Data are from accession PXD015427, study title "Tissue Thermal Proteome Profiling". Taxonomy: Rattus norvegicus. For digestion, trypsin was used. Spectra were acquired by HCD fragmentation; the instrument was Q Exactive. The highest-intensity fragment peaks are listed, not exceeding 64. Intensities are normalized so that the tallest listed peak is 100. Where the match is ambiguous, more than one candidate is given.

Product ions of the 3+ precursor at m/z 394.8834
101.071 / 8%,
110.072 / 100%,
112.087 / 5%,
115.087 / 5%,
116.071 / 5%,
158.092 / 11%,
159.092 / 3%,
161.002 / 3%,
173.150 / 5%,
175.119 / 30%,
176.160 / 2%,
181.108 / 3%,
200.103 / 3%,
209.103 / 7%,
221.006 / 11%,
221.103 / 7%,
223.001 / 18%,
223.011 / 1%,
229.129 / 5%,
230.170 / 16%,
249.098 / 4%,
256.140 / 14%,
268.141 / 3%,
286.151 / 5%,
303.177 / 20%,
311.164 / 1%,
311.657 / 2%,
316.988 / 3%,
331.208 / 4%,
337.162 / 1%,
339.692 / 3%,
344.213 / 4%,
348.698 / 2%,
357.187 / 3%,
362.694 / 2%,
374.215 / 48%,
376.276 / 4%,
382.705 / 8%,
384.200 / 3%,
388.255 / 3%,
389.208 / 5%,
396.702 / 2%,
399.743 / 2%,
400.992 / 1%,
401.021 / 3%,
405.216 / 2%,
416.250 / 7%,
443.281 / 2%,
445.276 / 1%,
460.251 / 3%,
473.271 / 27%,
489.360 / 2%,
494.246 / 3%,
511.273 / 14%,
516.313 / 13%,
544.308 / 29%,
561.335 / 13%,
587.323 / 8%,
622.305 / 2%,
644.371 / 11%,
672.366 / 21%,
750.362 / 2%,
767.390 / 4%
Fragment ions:
| m/z | ion |
|---|---|
| 175.12 | y1 |
| 303.18 | y3 |
| 374.22 | y4 |
| 511.27 | y5 |
| 256.14 | y5(2+) |
| 767.39 | y8 |
| 384.20 | y8(2+) |
| 416.25 | b1 |
| 473.27 | b2 |
| 544.31 | b3 |
| 672.37 | b4 |
| 405.22 | b5(2+) |
| 158.09 | y1-17 |
| 229.13 | y2-17 |
| 286.15 | y3-17 |
| 357.19 | y4-17 |
| 494.25 | y5-17 |
| 622.31 | y6-17 |
| 311.66 | y6-17(2+) |
| 750.36 | y8-17 |
| 396.70 | b5-17(2+) |
| 388.26 | a1 |
| 445.28 | a2 |
| 516.31 | a3 |
| 644.37 | a4 |
| 389.21 | precursor-17(3+) |
| 181.11 | internal-HA-28 |
| 200.10 | internal-AQ |
| 209.10 | internal-HA |
| 337.16 | internal-AQH |
| 101.07 | imm. Q |
| 110.07 | imm. H |
| 112.09 | imm. R-17 |
| 159.09 | imm. W |
| 230.17 | whole tag |
Leading candidate: (+229.16)-WGAQHAGAR (confidence 0.99)
Molecular formula: C49[13C]4H80N17[15N]O13
Mass error: +2.3 ppm
Residues the ladder does not order: G7-A8